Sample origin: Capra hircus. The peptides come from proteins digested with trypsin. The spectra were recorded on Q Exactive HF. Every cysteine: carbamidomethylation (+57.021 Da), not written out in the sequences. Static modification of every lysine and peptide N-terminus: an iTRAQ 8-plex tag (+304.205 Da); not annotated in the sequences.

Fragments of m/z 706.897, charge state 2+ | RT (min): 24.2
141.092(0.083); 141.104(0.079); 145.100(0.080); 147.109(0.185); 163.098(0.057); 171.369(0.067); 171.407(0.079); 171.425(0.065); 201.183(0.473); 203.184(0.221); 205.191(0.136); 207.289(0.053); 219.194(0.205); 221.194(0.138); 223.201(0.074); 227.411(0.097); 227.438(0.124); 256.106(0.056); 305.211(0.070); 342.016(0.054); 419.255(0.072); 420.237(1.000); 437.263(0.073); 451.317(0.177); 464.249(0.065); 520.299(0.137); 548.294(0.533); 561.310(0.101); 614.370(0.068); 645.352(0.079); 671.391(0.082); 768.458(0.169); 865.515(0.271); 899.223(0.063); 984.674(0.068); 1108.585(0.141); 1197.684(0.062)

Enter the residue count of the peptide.
Residue count: 7.

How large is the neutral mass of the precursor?
From (m/z − 1.00728) × 2 we get 1411.779 Da.

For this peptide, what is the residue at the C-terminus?
K = lysine.

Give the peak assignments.
451.32 is y1 +K, 614.37 is y2 +Y, 671.39 is y3 +G, 768.46 is y4 +P, 865.52 is y5 +P, 420.24 is b1 +D, 548.29 is b2 +Q, 645.35 is b3 +P, 520.30 is a2, 305.21 is tag ion

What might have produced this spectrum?
DQPPGYK, probability 0.99

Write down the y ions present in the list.
y1, y2, y3, y4 and y5.

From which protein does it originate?
P-type domain-containing protein (A0A8C2RH21), residues 1088 to 1094 (shared; other genes: 11).

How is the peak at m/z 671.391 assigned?
At m/z 671.391 the ion is y3, which denotes the last 3 residues (GYK), charge 1+.

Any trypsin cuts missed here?
No.